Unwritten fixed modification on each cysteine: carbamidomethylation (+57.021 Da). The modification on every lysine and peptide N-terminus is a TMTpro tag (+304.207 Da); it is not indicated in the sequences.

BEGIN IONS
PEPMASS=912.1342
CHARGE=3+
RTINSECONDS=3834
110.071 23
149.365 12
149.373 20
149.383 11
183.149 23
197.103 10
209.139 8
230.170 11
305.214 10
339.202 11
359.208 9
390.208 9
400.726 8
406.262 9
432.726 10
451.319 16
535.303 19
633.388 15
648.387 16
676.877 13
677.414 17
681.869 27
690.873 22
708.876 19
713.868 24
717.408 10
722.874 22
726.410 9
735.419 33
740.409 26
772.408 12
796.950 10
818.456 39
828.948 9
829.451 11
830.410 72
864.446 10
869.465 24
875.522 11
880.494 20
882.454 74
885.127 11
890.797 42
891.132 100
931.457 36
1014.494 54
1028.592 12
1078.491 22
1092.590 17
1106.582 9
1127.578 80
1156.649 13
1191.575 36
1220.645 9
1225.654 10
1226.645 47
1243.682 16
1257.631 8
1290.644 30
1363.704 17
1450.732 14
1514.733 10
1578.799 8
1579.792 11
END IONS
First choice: TELSM(ox)PIQSHVIM(ox)TPQSQSAGR, 99%
Precursor mass error: +2.1 ppm
Backbone bonds with an ion: 13 of 21
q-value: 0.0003
Source protein: Cyclic AMP-dependent transcription factor ATF-7 (ATF7, P17544)
Position in protein: 462-483
Protein's organism: Homo sapiens
Neutral mass: 2733.381 Da
Order taken from the database: P6-I7, S9-H10, P15-Q18, S19-R22
Explained peaks:
mz,ion
891.132,parent-CH4SO+++ isotope
1127.578,y_11-CH4SO
882.454,b_5
830.410,y_8
1014.494,y_10-CH4SO
1226.645,y_12-CH4SO
890.797,parent-CH4SO+++
818.456,b_5-CH4SO
1191.575,y_11
931.457,y_9
735.419,b_4
1290.644,y_12
713.868,b_10-H2O++
110.071,immonium H
1078.491,y_10
722.874,b_10++
535.303,b_2
1363.704,y_13-CH4SO
1092.590,b_7
648.387,b_3
1243.682,b_9-CH4SO
1450.732,y_14-CH4SO
1156.649,b_8-CH4SO
1028.592,b_7-CH4SO
772.408,b_11++
829.451,b_12++ isotope
1579.792,y_15-CH4SO isotope
339.202,internal-PIQ
717.408,b_4-H2O
305.214,whole tag
864.446,b_5-H2O
1514.733,y_14
406.262,b_1
390.208,y_4
828.948,b_12++
1220.645,b_8
1578.799,y_15-CH4SO

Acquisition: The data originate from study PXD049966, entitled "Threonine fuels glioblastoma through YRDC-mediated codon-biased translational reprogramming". The sample analysed here came from Homo sapiens. Sample conditions: strain: GSC456; material: glioblastoma stem cells; health: glioblastoma; fraction: 04. Digestion: trypsin. Which instrument and fragmentation? Orbitrap Fusion Lumos and HCD.